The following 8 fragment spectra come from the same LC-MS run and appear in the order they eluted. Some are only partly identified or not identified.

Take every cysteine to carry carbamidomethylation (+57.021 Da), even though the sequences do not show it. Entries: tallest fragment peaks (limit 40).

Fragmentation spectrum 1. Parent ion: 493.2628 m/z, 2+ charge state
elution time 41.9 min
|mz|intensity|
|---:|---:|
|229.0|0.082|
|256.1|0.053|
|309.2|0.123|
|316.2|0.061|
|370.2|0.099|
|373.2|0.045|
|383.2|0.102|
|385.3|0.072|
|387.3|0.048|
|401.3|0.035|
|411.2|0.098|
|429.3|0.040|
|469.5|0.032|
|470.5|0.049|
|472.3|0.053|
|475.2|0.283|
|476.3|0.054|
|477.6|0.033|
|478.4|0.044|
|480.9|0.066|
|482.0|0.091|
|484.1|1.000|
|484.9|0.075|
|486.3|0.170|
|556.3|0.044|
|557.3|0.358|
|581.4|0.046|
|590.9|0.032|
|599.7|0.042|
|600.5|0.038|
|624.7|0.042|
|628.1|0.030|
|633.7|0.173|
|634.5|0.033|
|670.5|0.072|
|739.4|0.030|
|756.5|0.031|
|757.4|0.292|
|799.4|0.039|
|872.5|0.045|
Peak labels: 229.0 [b2]; 256.1 [y2]; 316.2 [b3]; 370.2 [y7-H2O++]; 385.3 [y3]; 401.3 [a4]; 411.2 [b4-H2O]; 429.3 [b4]; 472.3 [a5]; 484.1 [precursor-H2O++]; 486.3 [y4]; 557.3 [y5]; 670.5 [y6]; 739.4 [y7-H2O]; 757.4 [y7]; 872.5 [y8]
Shortlist:
- IDSLATEAR(+10), 99%
Theoretical neutral mass: 984.5115 Da | Cleavages seen: 7 of 8 | Observed mass: 984.511 Da | Residues whose order the peaks leave open: A8-R9

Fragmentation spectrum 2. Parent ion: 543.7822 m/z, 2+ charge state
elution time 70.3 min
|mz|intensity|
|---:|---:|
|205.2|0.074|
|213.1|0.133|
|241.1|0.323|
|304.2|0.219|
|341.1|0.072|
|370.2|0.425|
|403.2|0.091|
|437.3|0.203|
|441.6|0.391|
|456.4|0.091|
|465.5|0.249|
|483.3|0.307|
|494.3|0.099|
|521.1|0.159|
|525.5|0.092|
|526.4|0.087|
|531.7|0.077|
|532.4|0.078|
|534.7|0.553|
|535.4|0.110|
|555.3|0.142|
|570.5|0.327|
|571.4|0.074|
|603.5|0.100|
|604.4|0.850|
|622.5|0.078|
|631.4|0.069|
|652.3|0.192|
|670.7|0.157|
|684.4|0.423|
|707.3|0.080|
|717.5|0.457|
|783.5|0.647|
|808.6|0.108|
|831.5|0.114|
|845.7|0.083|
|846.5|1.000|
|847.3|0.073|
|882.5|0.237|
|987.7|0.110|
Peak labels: 205.2 [b2]; 304.2 [b3]; 341.1 [y3]; 403.2 [b4]; 456.4 [y4]; 532.4 [b5]; 534.7 [precursor-H2O++]; 555.3 [y5]; 631.4 [b6]; 684.4 [y6]; 783.5 [y7]; 882.5 [y8]
Shortlist:
- GFVVEVDGEK(+8), 99%
Theoretical neutral mass: 1085.5484 Da | Cleavages seen: 6 of 9 | Observed mass: 1085.550 Da | Residues whose order the peaks leave open: G1-F2, G8-K10

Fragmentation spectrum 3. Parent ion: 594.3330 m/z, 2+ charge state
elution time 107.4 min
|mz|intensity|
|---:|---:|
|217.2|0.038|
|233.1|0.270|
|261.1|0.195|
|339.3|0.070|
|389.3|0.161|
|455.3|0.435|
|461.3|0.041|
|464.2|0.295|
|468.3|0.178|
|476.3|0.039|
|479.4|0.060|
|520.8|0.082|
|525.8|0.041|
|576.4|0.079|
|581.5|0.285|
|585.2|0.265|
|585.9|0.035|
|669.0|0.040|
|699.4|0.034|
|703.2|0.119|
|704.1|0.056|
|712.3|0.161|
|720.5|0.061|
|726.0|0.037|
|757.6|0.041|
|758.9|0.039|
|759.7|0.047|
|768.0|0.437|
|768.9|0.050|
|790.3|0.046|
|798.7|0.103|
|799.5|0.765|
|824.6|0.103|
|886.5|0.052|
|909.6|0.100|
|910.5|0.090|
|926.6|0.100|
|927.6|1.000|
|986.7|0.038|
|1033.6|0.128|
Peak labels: 233.1 [a2]; 261.1 [b2]; 339.3 [y3]; 389.3 [b3]; 455.3 [y8-H2O++]; 464.2 [y8++]; 468.3 [y4]; 476.3 [b4]; 520.8 [y9++]; 581.5 [y5]; 585.2 [precursor-H2O++]; 712.3 [y6]; 720.5 [b6]; 799.5 [y7]; 909.6 [y8-H2O]; 927.6 [y8]; 1033.6 [b9]
Shortlist:
- FLQSMIEALK(+8), 99%
Theoretical neutral mass: 1186.6511 Da | Cleavages seen: 8 of 9 | Observed mass: 1186.651 Da | Residues whose order the peaks leave open: A8-L9

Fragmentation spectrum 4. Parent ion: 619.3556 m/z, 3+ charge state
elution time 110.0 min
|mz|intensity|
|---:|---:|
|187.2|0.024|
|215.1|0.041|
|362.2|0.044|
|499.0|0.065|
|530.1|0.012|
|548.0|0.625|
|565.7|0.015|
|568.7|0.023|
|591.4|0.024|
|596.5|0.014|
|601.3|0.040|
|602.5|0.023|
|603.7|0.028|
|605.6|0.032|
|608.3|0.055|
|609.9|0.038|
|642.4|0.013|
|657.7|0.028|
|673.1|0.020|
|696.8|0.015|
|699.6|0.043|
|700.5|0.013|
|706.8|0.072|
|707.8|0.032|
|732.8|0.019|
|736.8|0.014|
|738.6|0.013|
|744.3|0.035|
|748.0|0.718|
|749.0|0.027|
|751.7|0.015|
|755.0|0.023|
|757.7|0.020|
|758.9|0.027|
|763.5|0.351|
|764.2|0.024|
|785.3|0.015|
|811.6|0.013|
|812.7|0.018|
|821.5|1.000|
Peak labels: 187.2 [a2]; 215.1 [b2]; 362.2 [b3]; 548.0 [y16+++]; 699.6 [y14++]; 748.0 [y15++]; 821.5 [y16++]
Shortlist:
- TIFPGIQGGPLEHVIAAK(+8), 60%
- none of these, 40%
Observed mass: 1855.045 Da

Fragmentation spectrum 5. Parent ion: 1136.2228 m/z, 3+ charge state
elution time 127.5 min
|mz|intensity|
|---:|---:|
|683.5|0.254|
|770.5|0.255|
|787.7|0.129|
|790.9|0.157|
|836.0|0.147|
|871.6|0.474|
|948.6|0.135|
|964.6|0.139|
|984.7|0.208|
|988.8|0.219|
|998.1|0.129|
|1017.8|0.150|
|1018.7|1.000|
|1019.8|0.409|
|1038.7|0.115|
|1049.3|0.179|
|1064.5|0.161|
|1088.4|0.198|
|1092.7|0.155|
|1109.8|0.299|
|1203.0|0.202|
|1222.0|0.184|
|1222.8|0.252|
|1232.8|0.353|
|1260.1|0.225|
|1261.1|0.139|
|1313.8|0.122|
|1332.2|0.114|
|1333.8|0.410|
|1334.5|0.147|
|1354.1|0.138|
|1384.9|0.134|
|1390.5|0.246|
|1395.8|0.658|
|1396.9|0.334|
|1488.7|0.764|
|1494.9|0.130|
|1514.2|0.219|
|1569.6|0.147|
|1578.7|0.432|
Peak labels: 683.5 [y7]; 770.5 [y8]; 871.6 [y9]; 1018.7 [y10]; 1019.8 [y10 13C]; 1038.7 [y19++]; 1088.4 [b19++]; 1203.0 [y22++]; 1232.8 [y12]; 1313.8 [b12-H2O]; 1333.8 [y24++]; 1390.5 [y25++]; 1395.8 [y13]; 1396.9 [y13 13C]; 1488.7 [y27++]; 1494.9 [y14]; 1514.2 [b28++]; 1569.6 [b29-H2O++]; 1578.7 [b29++]
Shortlist:
- TSQDPVIFDSQIK(+8)DNDTVYTIFTSGSTGEPK(+8), 99%
Theoretical neutral mass: 3405.6435 Da | Cleavages seen: 14 of 30 | Observed mass: 3405.647 Da | Residues whose order the peaks leave open: T1-D4, P5-V6, F8-D9, S10-I12, K13-T17, T20-I21, G25-G28, P30-K31

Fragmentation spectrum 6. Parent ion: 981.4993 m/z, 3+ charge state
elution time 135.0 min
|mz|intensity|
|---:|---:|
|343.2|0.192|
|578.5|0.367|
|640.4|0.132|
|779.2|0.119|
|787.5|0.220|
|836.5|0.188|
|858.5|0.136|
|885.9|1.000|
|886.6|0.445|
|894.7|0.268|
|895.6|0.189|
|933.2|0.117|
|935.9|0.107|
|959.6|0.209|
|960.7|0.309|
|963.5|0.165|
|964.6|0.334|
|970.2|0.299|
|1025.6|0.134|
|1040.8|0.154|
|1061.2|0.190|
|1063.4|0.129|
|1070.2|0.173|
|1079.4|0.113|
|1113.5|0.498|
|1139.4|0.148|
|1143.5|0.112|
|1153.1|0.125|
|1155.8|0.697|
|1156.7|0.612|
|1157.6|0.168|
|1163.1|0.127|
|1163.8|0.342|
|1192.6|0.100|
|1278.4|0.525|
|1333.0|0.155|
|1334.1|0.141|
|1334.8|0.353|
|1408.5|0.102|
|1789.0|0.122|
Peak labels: 578.5 [y11++]; 640.4 [y6]; 779.2 [b13-H2O++]; 787.5 [y7]; 858.5 [y8]; 885.9 [b15-H2O++]; 894.7 [b15++]; 933.2 [b25+++ or y25-H2O+++]; 959.6 [y9]; 1040.8 [y10-H2O]; 1113.5 [y20++]; 1143.5 [b20-H2O++]; 1155.8 [y11]; 1156.7 [y11 13C]; 1163.1 [y21++]; 1163.8 [b10-NH3]; 1333.0 [b24-H2O++]
Shortlist:
- QFITEVTTFLHQENVPVTAFGK(+8)GENQ, 90%
Theoretical neutral mass: 2941.4701 Da | Cleavages seen: 7 of 25 | Observed mass: 2941.476 Da | Residues whose order the peaks leave open: Q1-E5, T7-V15, P16-V17, G21-Q26

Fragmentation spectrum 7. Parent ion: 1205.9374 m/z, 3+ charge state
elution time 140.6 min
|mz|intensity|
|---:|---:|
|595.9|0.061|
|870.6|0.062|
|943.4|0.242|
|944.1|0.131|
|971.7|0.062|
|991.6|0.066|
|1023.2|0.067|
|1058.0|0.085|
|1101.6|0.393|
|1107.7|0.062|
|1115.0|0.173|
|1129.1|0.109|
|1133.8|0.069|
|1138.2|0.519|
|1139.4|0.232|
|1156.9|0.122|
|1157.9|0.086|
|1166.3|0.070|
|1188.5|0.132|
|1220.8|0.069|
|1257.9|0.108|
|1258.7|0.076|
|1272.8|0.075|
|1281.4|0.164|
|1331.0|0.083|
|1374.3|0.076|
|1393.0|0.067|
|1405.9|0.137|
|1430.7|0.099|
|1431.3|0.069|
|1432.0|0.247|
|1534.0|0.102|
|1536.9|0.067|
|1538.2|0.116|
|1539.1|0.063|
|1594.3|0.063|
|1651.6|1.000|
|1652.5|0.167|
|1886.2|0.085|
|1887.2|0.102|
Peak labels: 870.6 [y8]; 971.7 [y9]; 1058.0 [y20++]; 1101.6 [y31+++]; 1115.0 [y21++ or b21-H2O++]; 1138.2 [y32-H2O+++]; 1156.9 [y11]; 1157.9 [y11 13C]; 1188.5 [y22++]; 1257.9 [y12]; 1258.7 [y12 13C]; 1281.4 [y24++]; 1331.0 [y25++]; 1431.3 [y27++]; 1534.0 [y14]; 1538.2 [y29++]; 1651.6 [y31++]
Shortlist:
- VSQPEDVSNVVSFLAGK(+8)DSDYITGQTIIVDGGMR(+10), 90%
Theoretical neutral mass: 3614.7893 Da | Cleavages seen: 12 of 33 | Observed mass: 3614.790 Da | Residues whose order the peaks leave open: V1-Q3, P4-E5, D6-V7, S8-N9, V11-S12, F13-L14, A15-D20, Y21-I22, G24-Q25, I27-R34

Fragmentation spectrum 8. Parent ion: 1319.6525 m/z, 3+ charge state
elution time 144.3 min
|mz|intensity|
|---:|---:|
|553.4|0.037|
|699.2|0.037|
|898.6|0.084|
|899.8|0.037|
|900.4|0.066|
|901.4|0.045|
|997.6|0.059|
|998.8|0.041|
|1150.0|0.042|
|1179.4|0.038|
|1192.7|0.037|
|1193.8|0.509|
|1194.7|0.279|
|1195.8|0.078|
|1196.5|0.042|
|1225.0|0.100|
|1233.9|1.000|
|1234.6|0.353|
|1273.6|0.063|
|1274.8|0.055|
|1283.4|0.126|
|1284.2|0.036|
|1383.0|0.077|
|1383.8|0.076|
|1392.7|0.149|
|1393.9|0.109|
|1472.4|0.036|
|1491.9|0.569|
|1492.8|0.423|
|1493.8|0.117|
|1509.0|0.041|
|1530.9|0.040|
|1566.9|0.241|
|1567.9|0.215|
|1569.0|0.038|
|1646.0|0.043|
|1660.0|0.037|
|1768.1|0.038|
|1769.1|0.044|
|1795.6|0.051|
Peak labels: 553.4 [y5]; 898.6 [y8]; 997.6 [y9]; 1150.0 [y21++]; 1193.8 [y11]; 1194.7 [y11 13C]; 1233.9 [y23++]; 1283.4 [y24++]; 1392.7 [b13]; 1393.9 [b13 13C]; 1491.9 [b14]; 1492.8 [b14 13C]; 1566.9 [y14]; 1567.9 [y14 13C]; 1660.0 [b16]; 1768.1 [y16]; 1769.1 [y16 13C]
Shortlist:
- GNDVLGILCHVDVVPAGDGWDSNPFEPVVTEDAIIAR(+10), 90%
Theoretical neutral mass: 3955.9290 Da | Cleavages seen: 9 of 36 | Observed mass: 3955.936 Da | Residues whose order the peaks leave open: G1-V13, P15-A16, G17-D21, S22-N23, P24-E26, P27-V28, T30-D32, A33-R37

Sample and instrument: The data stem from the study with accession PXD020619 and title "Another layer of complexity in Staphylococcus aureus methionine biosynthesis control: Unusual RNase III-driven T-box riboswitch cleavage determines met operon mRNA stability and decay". Organism of origin: Staphylococcus aureus subsp. aureus str. Newman. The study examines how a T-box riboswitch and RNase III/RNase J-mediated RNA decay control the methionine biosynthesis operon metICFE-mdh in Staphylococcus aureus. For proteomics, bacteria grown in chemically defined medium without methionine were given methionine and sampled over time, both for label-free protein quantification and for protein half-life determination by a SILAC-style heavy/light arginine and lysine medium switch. Digestion was done with trypsin. Fragmentation | CID. Fragment tolerance: 0.5 m/z.